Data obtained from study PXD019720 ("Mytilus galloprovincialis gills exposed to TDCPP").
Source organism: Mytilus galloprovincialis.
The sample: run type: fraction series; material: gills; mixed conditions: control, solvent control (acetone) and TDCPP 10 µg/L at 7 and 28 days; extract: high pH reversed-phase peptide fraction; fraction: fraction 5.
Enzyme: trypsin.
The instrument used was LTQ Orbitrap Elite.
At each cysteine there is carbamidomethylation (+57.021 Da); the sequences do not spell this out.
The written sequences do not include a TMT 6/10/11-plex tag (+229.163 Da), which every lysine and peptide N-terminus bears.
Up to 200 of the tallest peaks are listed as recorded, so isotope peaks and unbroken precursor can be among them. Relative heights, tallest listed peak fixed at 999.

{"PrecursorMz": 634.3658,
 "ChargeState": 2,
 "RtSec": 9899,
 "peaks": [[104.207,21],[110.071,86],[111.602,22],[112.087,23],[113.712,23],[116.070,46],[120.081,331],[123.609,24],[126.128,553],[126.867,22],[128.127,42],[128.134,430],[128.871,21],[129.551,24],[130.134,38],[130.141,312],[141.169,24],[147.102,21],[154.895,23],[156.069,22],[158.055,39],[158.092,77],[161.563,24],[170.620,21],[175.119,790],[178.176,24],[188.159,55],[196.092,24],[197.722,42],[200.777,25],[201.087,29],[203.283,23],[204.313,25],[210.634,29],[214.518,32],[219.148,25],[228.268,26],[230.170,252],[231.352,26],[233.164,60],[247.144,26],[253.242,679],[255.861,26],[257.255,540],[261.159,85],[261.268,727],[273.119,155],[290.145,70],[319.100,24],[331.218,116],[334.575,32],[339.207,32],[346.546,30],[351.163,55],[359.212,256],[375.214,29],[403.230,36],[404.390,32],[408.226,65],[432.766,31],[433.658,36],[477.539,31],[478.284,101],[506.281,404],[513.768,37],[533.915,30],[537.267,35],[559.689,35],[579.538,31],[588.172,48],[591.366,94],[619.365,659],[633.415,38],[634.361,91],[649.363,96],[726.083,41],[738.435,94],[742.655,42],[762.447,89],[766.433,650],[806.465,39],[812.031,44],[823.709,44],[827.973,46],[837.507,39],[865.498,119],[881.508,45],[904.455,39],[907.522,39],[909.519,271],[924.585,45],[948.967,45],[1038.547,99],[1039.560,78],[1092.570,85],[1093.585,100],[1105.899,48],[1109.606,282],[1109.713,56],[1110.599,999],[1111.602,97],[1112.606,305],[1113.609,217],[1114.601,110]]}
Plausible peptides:
1. EFIFVIDR [0.99]
Modified residues: only the fixed ones
Chemical formula: C58[13C]4H95N12[15N]O15
Calculated monoisotopic mass: 1266.7175 Da
Error: -0.4 ppm
Matched intensity: 50%
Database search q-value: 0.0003
Neutral mass: 1266.717 Da
Order taken from the database: none
Assignments: 175.119 [y1+], 290.145 [y2+], 403.230 [y3+], 649.363 [y5+], 762.447 [y6+], 909.519 [y7+], 359.212 [b1+], 506.281 [b2+], 619.365 [b3+], 766.433 [b4+], 865.498 [b5+], 158.092 [y1-NH3+], 273.119 [y2-NH3+], 331.218 [a1+], 478.284 [a2+], 591.366 [a3+], 738.435 [a4+], 837.507 [a5+], 634.361 [parent++], 219.148 [int. FV-CO], 233.164 [int. FI-CO], 247.144 [int. FV], 261.159 [int. FI], 408.226 [int. FIF], 112.087 [imm. R-NH3], 120.081 [imm. F], 230.170 [whole tag], 126.128 [reporter], 128.127 [reporter], 128.134 [reporter], 130.134 [reporter], 130.141 [reporter]